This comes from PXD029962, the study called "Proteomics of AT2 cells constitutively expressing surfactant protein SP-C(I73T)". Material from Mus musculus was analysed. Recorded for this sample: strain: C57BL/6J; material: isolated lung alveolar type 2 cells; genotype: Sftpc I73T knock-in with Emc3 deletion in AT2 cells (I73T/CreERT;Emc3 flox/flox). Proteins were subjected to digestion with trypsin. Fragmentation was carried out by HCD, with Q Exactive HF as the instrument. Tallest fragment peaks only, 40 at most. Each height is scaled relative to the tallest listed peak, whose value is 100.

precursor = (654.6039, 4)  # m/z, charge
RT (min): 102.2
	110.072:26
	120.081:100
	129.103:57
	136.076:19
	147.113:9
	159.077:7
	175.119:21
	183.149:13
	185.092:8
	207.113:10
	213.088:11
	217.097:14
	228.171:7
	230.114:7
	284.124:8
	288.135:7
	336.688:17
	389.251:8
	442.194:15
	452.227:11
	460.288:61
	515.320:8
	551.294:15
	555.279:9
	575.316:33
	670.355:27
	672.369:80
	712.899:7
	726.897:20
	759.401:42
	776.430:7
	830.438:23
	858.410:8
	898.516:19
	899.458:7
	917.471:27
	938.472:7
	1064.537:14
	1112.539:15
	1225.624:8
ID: KVTSVVFHPSQELVFSASPDATIR, high, 99%
PTMs: none
Intensity explained: 75%
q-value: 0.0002
Organism: Mus musculus
Measured neutral mass: 2614.386 Da
Ion assignments: 110.072 imm(H), 120.081 imm(F), 159.077 int(SA), 175.119 y1, 185.092 int(PS), 213.088 int(PD), 228.171 b2, 284.124 int(PDA), 336.688 y6(2+), 389.251 y3, 442.194 int(PSQE), 460.288 y4, 515.320 b5, 555.279 int(PSQEL), 575.316 y5, 670.355 b12(2+), 672.369 y6, 726.897 b13(2+), 759.401 y7, 776.430 b14(2+), 830.438 y8, 898.516 b8, 899.458 y9-H2O, 917.471 y9, 1064.537 y10